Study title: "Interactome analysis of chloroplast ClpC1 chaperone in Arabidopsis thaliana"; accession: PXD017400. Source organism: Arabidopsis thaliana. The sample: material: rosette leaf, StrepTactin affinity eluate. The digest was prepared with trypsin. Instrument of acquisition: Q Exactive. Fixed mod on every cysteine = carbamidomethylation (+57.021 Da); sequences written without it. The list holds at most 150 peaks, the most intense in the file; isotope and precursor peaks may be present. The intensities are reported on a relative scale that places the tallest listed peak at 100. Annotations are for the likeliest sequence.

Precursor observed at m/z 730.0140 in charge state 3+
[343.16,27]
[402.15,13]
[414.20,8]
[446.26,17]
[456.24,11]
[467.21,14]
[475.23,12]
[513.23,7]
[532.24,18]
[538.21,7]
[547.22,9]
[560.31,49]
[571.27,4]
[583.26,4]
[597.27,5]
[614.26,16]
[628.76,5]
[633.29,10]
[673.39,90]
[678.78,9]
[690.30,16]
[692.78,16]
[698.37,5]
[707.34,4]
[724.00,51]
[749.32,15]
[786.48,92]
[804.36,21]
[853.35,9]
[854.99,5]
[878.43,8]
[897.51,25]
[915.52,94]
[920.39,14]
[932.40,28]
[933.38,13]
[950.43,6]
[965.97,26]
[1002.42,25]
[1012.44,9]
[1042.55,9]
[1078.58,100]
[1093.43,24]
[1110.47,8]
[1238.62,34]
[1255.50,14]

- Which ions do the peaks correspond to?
  446.26 = y4; 560.31 = y5 +N; 673.39 = y6 +L; 786.48 = y7 +L; 915.52 = y8 +E; 1078.58 = y9 +Y; 1238.62 = y10 +C; 965.97 = y16++; 707.34 = b6; 950.43 = b8 +NE; 1110.47 = b9 +C; 897.51 = y8-H2O; 532.24 = b4-NH3; 633.29 = b5-NH3; 804.36 = b7-NH3; 932.40 = b8-H2O; 933.38 = b8-NH3; 467.21 = b8-NH3++; 1093.43 = b9-NH3; 547.22 = b9-NH3++; 1255.50 = b10-H2O; 628.76 = b10-NH3++; 692.78 = b11-H2O++; 749.32 = b12-H2O++; 920.39 = b15-H2O++; 1012.44 = b17-H2O++; 724.00 = parent-H2O+++; 343.16 = int LND; 414.20 = int NDLA

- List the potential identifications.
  {"QEYKTGNECYELLNDLAK": 0.99}

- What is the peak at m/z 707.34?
  At m/z 707.34 the ion is b6, which denotes the first 6 residues (QEYKTG), charge 1+.